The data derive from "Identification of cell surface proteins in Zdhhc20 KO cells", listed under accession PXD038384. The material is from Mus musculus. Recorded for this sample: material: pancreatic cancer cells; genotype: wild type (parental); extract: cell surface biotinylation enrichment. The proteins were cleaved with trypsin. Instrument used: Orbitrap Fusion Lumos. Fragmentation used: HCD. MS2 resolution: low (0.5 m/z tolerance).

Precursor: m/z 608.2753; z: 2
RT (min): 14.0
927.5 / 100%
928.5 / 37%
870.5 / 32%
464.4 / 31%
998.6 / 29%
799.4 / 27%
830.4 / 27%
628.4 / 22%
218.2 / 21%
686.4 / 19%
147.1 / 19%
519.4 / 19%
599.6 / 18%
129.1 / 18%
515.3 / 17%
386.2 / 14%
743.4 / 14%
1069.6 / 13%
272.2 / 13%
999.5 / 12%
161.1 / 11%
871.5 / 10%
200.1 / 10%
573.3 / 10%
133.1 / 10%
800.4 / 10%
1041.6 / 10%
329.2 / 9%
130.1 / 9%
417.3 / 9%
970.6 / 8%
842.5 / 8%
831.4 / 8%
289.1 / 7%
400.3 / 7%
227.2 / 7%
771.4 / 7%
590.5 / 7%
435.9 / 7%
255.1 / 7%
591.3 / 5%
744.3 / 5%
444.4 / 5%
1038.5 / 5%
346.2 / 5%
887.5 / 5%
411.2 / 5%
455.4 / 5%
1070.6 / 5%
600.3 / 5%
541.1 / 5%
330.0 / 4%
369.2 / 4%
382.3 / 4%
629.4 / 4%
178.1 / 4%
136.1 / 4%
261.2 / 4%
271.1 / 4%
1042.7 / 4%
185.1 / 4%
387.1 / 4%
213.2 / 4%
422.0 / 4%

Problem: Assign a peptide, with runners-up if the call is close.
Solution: GCQPSDIENPR, probability 99%

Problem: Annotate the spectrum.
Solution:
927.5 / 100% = y(8)
928.5 / 37% = y(8) isotope
870.5 / 32% = unassigned
464.4 / 31% = y(8)(2+)
998.6 / 29% = unassigned
799.4 / 27% = unassigned
830.4 / 27% = y(7)
628.4 / 22% = y(5)
218.2 / 21% = unassigned
686.4 / 19% = unassigned
147.1 / 19% = unassigned
519.4 / 19% = y(9)-H2O(2+)
599.6 / 18% = unassigned
129.1 / 18% = unassigned
515.3 / 17% = y(4)
386.2 / 14% = y(3) or b(4)
743.4 / 14% = y(6)
1069.6 / 13% = unassigned
272.2 / 13% = y(2)
999.5 / 12% = unassigned
161.1 / 11% = b(2)
871.5 / 10% = unassigned
200.1 / 10% = unassigned
573.3 / 10% = unassigned
133.1 / 10% = a(2)
800.4 / 10% = unassigned
1041.6 / 10% = unassigned
329.2 / 9% = unassigned
130.1 / 9% = unassigned
417.3 / 9% = unassigned
970.6 / 8% = unassigned
842.5 / 8% = unassigned
831.4 / 8% = y(7) isotope
289.1 / 7% = b(3)
400.3 / 7% = unassigned
227.2 / 7% = unassigned
771.4 / 7% = unassigned
590.5 / 7% = unassigned
435.9 / 7% = unassigned
255.1 / 7% = y(2)-NH3
591.3 / 5% = unassigned
744.3 / 5% = y(6) isotope
444.4 / 5% = unassigned
1038.5 / 5% = y(9)-NH3
346.2 / 5% = unassigned
887.5 / 5% = unassigned
411.2 / 5% = unassigned
455.4 / 5% = unassigned
1070.6 / 5% = unassigned
600.3 / 5% = unassigned
541.1 / 5% = unassigned
330.0 / 4% = unassigned
369.2 / 4% = unassigned
382.3 / 4% = unassigned
629.4 / 4% = y(5) isotope
178.1 / 4% = unassigned
136.1 / 4% = unassigned
261.2 / 4% = a(3)
271.1 / 4% = b(3)-H2O
1042.7 / 4% = unassigned
185.1 / 4% = unassigned
387.1 / 4% = unassigned
213.2 / 4% = unassigned
422.0 / 4% = unassigned

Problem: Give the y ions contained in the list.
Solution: y2, y4, y5, y6, y7 and y8.